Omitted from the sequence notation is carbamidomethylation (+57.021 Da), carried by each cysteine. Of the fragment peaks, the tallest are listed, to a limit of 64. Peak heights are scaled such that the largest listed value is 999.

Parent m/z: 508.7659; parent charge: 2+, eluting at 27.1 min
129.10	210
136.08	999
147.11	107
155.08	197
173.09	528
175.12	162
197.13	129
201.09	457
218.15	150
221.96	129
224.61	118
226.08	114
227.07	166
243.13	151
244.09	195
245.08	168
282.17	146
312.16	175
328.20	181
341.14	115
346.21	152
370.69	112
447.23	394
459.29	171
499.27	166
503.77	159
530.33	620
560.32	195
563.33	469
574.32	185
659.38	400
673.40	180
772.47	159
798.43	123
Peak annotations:
| m/z | ion |
|---|---|
| 147.11 | y1 +K |
| 218.15 | y2 +A |
| 346.21 | y3 +Q |
| 459.29 | y4 +I |
| 530.33 | y5 +A |
| 659.38 | y6 +E |
| 772.47 | y7 +L |
| 245.08 | b2 +ED |
| 129.10 | y1-H2O |
| 328.20 | y3-H2O |
| 227.07 | b2-H2O |
Call: EDLEAIQAK [almost certain, 99%]
Mods: none
Chemical formula: C43H73N11O17
Theoretical neutral mass: 1015.5186 Da
Error: -1.3 ppm
Bond coverage: 7 of 8
Order not fixed by the main ion series: E1-D2

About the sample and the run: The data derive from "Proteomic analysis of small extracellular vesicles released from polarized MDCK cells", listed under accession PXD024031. The sample analysed here came from Canis lupus familiaris. The sample: strain: MDCK; material: small extracellular vesicles (100,000 g pellet) from conditioned medium; medium: culture medium without fetal bovine serum. Digestion was done with trypsin. The spectra were recorded on Q Exactive.